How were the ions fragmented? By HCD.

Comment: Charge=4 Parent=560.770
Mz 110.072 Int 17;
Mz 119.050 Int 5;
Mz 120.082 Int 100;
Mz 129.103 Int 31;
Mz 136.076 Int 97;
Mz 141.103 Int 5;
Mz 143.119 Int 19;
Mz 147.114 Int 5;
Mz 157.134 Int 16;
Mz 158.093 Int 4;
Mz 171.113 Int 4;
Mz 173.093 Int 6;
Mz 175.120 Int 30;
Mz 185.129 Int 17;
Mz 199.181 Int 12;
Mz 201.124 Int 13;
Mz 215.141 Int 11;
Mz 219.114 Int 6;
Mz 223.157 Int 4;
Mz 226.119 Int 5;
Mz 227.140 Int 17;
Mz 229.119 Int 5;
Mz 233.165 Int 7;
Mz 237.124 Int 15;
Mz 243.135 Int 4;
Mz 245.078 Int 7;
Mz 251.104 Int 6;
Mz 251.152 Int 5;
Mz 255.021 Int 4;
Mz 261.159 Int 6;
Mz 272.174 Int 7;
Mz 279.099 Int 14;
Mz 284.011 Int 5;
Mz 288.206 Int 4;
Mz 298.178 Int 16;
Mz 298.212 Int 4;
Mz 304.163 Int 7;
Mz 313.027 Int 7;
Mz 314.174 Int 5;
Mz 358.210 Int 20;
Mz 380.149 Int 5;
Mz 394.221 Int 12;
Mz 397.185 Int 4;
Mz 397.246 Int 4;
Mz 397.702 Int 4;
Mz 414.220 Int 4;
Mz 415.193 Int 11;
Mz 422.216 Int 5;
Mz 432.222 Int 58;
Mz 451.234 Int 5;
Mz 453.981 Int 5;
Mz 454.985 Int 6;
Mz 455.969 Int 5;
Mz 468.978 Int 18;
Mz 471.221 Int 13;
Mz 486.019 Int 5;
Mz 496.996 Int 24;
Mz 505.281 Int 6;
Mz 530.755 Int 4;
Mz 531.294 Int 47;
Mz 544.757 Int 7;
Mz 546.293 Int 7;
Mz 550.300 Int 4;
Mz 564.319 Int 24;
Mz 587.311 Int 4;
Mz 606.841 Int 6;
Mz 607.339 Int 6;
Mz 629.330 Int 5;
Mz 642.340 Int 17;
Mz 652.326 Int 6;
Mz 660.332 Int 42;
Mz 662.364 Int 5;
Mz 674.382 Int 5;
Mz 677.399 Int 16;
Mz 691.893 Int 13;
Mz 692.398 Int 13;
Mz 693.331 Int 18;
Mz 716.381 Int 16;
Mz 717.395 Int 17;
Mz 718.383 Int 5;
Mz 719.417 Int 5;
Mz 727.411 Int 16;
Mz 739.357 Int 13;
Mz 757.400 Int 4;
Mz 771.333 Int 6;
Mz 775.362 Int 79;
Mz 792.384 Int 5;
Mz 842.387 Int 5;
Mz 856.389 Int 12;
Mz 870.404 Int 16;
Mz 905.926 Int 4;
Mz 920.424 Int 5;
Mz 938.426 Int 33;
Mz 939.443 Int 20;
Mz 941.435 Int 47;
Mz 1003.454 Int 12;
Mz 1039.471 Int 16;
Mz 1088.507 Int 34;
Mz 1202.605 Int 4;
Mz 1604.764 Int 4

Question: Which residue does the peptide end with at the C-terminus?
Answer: It is arginine (R).

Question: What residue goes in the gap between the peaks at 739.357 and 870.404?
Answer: Measured gap 131.047 versus residue mass 131.040: a match to methionine (M).

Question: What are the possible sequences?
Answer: AVNHPGYMAFLTYDEVQER
ID confidence: almost certain, 99%

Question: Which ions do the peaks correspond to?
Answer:
ion	m/z
immonium H	110.072
immonium F	120.082
immonium Y	136.076
a2	143.119
y1-NH3	158.093
b2	171.113
y1	175.120
internal EV-CO	201.124
internal LT	215.141
internal AF	219.114
internal EV	229.119
internal FL-CO	233.165
internal DE	245.078
internal YD-CO	251.104
internal FL	261.159
internal YD	279.099
y2	304.163
internal TYD	380.149
a4	394.221
y3-NH3	415.193
b4	422.216
y3	432.222
b9++	471.221
y4	531.294
b10++	544.757
y5	660.332
b7	739.357
y6	775.362
b8	870.404
y7-H2O	920.424
y7	938.426
b9	941.435
y8	1039.471
b10	1088.507